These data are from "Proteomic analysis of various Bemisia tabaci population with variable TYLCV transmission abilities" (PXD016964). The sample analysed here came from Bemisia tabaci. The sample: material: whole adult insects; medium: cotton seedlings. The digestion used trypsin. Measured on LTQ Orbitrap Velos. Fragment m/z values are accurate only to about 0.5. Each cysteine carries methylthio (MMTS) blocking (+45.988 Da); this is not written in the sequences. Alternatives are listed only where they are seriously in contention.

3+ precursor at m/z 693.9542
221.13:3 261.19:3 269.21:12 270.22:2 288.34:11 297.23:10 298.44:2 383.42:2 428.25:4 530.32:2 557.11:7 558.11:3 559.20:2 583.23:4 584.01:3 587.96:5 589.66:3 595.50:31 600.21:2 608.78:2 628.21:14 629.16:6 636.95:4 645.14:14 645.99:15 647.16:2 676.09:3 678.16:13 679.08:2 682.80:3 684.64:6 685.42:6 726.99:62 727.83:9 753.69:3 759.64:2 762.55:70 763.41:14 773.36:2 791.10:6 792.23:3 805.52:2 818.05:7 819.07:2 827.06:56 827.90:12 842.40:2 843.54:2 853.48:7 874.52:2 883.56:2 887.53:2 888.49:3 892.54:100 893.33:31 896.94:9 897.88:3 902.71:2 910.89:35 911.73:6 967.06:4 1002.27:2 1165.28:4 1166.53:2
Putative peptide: CFMEAYDDNEDGKIDIR (very high, 99%)
Mods: only the fixed ones
Precursor error: +1.2 ppm
Matched intensity: 63%
Backbone bonds with an ion: 7 of 16
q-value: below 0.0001
Source protein: EF-hand domain-containing protein (BEMITA_LOCUS4677, A0A9P0F188)
Taxon: Bemisia tabaci
Precursor neutral mass: 2078.841 Da
Order not fixed by the main ion series: C1-F2, D8-D15, I16-R17
Peaks accounted for: 269.21: a2, 288.34: y2, 297.23: b2, 428.25: b3, 557.11: b4, 558.11: b4+i, 587.96: y10²⁺, 595.50: y15³⁺, 628.21: b5, 629.16: b5+i, 645.14: y11²⁺, 726.99: y12²⁺, 762.55: y13²⁺, 791.10: b6, 792.23: b6+i, 827.06: y14²⁺, 892.54: y15²⁺, 896.94: b15²⁺